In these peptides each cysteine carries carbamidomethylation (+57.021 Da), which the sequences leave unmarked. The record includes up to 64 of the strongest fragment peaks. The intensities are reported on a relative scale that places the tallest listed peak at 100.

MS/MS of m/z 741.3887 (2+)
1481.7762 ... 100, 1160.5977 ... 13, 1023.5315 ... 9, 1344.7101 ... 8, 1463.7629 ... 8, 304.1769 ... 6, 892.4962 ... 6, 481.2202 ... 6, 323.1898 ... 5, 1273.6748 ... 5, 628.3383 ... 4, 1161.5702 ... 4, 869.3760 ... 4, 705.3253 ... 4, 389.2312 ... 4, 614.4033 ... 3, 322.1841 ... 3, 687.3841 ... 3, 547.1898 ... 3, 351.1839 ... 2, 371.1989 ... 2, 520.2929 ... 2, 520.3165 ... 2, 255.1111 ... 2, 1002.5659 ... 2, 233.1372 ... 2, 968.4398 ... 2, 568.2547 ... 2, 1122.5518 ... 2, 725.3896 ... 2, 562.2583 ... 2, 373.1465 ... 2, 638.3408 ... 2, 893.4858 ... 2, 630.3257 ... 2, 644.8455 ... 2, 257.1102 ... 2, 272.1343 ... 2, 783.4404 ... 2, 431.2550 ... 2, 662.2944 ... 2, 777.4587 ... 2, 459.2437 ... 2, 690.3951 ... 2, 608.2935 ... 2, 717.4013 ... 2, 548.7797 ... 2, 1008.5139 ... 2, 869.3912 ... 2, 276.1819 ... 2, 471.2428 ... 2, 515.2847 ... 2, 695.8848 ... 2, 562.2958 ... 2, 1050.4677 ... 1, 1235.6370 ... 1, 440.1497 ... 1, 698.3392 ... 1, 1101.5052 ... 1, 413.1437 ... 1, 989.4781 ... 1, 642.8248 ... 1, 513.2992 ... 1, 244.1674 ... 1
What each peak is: precursor at 1481.78, y_9 at 1160.60, y_8 at 1023.53, y_11 at 1344.71, b_3-H2O at 304.18, y_7 at 892.50, y_10 at 1273.67, y_10-H2O 2+ at 628.34, b_6 at 705.33, y_6 2+ at 389.23, y_5 at 614.40, b_3 at 322.18, y_3-NH3 at 371.20, y_2-NH3 at 272.13, a_4 at 431.26, y_6 at 777.46, b_4 at 459.24
Top candidate: HALHMDYILVNR (99%)
Elemental formula: C66H104N20O17S
Theoretical neutral mass: 1480.7609 Da
Error: +1.3 ppm
Backbone bonds with an ion: 7 of 11
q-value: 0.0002
Observed mass: 1480.763 Da
Order taken from the database: I8-R12

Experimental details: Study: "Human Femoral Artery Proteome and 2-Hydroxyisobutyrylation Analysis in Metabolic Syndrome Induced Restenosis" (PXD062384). The sample was obtained from Homo sapiens. The digest was prepared with trypsin. The spectra were recorded on timsTOF Pro. The software merged each recognised isotope cluster into one peak at charge 1.